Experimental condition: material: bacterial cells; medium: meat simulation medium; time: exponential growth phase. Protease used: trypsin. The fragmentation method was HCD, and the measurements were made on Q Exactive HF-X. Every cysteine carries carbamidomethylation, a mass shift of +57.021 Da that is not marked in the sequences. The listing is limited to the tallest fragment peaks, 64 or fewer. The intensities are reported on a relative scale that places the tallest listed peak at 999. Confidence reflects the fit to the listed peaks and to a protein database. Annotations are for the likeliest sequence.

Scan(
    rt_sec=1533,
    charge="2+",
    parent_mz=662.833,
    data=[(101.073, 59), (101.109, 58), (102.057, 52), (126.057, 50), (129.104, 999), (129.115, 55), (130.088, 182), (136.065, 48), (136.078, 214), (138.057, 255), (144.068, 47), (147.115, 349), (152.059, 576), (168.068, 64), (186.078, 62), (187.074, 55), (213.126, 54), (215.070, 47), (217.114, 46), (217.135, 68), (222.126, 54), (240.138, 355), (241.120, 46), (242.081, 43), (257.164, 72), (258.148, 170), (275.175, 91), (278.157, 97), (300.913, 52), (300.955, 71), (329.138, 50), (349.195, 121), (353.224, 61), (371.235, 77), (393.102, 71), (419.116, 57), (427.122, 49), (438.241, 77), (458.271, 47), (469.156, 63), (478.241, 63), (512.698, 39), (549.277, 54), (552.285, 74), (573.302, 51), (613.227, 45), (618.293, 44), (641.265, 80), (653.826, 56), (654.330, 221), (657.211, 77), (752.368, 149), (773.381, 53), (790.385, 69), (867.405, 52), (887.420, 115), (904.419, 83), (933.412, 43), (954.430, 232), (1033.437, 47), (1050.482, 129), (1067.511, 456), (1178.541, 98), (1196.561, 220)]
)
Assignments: y1-H2O+ = 129.104 | y9+ = 1067.511 | b2-H2O+ = 240.138 | y1+ = 147.115 | y8+ = 954.430 | y10+ = 1196.561 | immonium Y = 136.078 | y1-NH3+ = 130.088 | b2+ = 258.148 | y6+ = 752.368 | b9+ = 1050.482 | b8+ = 887.420 | b10+ = 1178.541 | y2+ = 275.175 | y3+ = 438.241 | b3+ = 371.235 | y4+ = 552.285 | y2-H2O+ = 257.164 | b3-H2O+ = 353.224 | immonium Q = 101.073 | a1+ = 101.109 | parent-H2O++ = 653.826 | internal-DA = 187.074 | b7+ = 773.381 | y7+ = 867.405 | immonium E = 102.057 | b5+ = 573.302 | b4+ = 458.271 | b2-NH3+ = 241.120
Call: KELSDAENYQK - very strong, 99%
Calculated monoisotopic mass: 1323.6307 Da; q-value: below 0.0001; From protein: Single-stranded-DNA-specific exonuclease RecJ (recJ, A0AAW8R8G5); Position in protein: 736-746; Species: Carnobacterium divergens; Neutral mass: 1323.651 Da; Residues the ladder does not order: A6-E7